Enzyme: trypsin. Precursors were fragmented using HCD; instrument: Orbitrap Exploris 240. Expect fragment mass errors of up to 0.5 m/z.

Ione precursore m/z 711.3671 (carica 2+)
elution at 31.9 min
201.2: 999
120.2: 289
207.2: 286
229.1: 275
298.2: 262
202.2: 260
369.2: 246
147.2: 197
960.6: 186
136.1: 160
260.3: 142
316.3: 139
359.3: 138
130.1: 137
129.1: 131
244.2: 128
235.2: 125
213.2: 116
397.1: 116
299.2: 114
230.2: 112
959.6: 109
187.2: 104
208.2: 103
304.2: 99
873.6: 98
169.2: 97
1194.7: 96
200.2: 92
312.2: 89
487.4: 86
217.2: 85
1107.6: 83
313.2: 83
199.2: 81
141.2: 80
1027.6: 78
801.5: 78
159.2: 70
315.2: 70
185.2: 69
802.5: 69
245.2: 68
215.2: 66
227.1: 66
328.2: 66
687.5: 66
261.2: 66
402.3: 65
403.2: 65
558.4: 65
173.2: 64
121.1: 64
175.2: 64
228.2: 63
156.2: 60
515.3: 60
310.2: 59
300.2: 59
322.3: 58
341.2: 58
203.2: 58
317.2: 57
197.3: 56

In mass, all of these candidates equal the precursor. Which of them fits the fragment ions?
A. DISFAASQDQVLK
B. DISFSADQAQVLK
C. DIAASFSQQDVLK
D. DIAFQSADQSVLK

Select B (DISFSADQAQVLK).

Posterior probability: 0.99
Marked peaks: a2 201.2 | F immonium 120.2 | b2 229.1 | b3-H2O 298.2 | y1 147.2 | y2 260.3 | b3 316.3 | y3 359.3 | y1-NH3 130.1 | y1-H2O 129.1 | y9 959.6 | y4 487.4 | y7 801.5 | y5 558.4 | y3-H2O 341.2